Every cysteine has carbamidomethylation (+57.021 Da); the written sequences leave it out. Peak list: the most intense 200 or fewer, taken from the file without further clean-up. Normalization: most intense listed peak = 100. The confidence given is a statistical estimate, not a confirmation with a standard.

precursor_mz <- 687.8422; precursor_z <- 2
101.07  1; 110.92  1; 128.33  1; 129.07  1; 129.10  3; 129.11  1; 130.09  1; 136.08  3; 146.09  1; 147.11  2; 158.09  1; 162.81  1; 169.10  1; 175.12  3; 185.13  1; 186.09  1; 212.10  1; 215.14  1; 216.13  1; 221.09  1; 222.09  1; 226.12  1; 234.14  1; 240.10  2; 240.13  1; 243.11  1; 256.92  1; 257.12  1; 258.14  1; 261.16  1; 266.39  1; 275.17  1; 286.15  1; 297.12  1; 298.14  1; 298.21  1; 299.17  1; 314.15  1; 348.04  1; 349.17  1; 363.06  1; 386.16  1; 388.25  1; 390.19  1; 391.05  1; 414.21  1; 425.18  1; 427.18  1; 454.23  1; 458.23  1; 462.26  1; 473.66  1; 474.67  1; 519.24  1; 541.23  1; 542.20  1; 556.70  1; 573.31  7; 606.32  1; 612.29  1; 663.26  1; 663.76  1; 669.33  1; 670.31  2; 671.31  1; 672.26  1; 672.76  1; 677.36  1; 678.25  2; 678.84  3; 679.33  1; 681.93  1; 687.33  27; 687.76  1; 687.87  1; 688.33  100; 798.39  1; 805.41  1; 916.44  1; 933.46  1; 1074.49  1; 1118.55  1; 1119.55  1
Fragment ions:
147.11: y1 +K
275.17: y2 +Q
388.25: y3 +L
606.32: y4 +W(+31.99)
677.36: y5 +A
805.41: y6 +Q
933.46: y7 +Q
1118.55: y9 +GQ
257.12: b2 +QQ
314.15: b3 +G
129.10: y1-H2O
130.09: y1-NH3
258.14: y2-NH3
916.44: y7-NH3
240.10: b2-NH3
297.12: b3-NH3
425.18: b4-NH3
101.07: a1
286.15: a3
678.84: p-H2O(2+)
679.33: p-NH3(2+)
1119.55: y9 M+1
Candidate peptides: {"QQGQQQAW(+31.99)LQK": 0.90}
Monoisotopic mass: 1373.6688 Da
Intensity explained: 12%
Bond coverage: 9 of 10
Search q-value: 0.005
Neutral mass: 1373.670 Da
Residues the ladder does not order: none

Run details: The origin of the sample is Marchantia polymorpha. Conditions of this sample: run type: fraction series; material: thallus with rhizoids; pooled conditions: Tak-1, Tak-2, Mpfer-1, Mpmri-1; extract: strong cation exchange fractionation; fraction: SCX fraction 5. Digestion: trypsin. Tandem mass spectra were obtained on Q Exactive Plus by means of HCD fragmentation.